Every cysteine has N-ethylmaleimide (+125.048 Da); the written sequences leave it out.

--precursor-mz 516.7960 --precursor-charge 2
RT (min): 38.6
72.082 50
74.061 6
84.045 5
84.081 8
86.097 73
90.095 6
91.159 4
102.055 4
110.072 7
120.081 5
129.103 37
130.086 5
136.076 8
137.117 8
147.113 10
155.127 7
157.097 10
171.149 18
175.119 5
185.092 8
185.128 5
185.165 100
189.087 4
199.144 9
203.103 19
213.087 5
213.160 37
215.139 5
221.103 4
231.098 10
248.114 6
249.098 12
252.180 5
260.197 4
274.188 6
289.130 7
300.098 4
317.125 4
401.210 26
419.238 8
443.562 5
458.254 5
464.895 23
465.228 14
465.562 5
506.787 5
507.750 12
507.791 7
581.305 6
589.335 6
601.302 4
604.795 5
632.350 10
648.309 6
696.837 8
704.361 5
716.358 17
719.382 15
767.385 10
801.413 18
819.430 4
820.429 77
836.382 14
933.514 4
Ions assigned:
* 185.165 = a2+
* 820.429 = y8+
* 86.097 = imm(L/I)
* 72.082 = imm(V)
* 129.103 = int GV-CO
* 213.160 = b2+
* 719.382 = y7+
* 157.097 = int GV
* 632.350 = y6+
* 137.117 = y1-H2O+
* 419.238 = y3+
* 136.076 = imm(Y)
* 507.791 = precursor-H2O++
* 155.127 = y1+
* 74.061 = imm(T)
* 215.139 = int IT
* 189.087 = int TS
* 933.514 = y9+
Candidate: VITSGGVTYK(+8.01)
Match confidence: 99%
Modifications: a heavy SILAC label on K10 | Molecular formula: C40[13C]6H77N9[15N]2O15 | Monoisotopic mass: 1031.5743 Da | Precursor error: +3.1 ppm | Matched intensity: 55% | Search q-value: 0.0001 | Protein: Limpet, isoform J (Lmpt, M9MRX0) | Residues: 876-885 | Species: Drosophila melanogaster | Measured neutral mass: 1031.577 Da | Residues the ladder does not order: G5-V7, T8-Y9

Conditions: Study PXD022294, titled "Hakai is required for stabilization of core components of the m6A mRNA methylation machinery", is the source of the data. The sample under study is from Drosophila melanogaster. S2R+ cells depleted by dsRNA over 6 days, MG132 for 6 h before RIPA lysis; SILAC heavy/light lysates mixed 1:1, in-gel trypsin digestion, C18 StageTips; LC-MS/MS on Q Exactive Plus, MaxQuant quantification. Conditions of this sample: strain: S2R+; material: cells; silac mix: Hakai knockdown (heavy) vs lacZ control knockdown (light), forward. For digestion, trypsin was used. Instrument: Q Exactive Plus; fragmentation: HCD.